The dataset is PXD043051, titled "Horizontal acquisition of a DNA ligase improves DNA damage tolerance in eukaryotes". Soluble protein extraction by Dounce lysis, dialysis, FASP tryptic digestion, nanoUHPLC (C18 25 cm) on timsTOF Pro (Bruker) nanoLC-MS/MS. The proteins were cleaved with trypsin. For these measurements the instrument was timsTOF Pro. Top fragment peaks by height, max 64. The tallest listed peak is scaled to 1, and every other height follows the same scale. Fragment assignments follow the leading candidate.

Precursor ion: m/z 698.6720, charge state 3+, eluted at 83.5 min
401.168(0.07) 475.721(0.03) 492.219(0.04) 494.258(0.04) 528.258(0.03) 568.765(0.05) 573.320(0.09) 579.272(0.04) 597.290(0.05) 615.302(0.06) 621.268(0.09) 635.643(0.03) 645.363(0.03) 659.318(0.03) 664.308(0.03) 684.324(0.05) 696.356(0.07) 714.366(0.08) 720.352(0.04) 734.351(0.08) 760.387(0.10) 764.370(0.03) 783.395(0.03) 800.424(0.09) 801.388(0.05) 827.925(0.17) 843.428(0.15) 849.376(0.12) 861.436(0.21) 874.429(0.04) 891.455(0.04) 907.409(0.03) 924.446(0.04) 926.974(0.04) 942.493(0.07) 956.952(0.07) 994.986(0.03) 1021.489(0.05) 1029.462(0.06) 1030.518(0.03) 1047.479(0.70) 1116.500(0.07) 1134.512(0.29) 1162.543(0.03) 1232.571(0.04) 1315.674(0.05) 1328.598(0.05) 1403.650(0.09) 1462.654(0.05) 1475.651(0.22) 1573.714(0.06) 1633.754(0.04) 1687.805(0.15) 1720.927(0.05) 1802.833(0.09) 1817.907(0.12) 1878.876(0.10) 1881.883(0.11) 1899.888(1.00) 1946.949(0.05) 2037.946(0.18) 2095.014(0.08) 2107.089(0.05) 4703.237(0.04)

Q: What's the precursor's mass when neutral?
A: That works out to 2092.994 Da: (m/z − 1.00728) × 3.

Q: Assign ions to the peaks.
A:
1047.48 y9
1134.51 y10
861.44 b8
843.43 b8-H2O
849.38 y7
760.39 b7
621.27 y5
734.35 y6
942.49 b9-H2O
401.17 int SPTD
1116.50 y10-H2O
1029.46 y9-H2O
1946.95 y18
1633.75 y15
492.22 y4
924.45 y17 2+
645.36 b6
475.72 y8 2+

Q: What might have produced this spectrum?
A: FVVDLADTVSPTDIEEGMR
Match confidence: confident
Alternative assignments: none

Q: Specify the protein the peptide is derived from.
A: 26S proteasome regulatory subunit 7 (EDS130_LOCUS1140, A0A813SAB4, Adineta ricciae), residues 123 to 141; number of other genes with the same peptide: 1.

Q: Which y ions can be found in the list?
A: y4, y5, y6, y7, y8, y9, y10, y15, y17 and y18.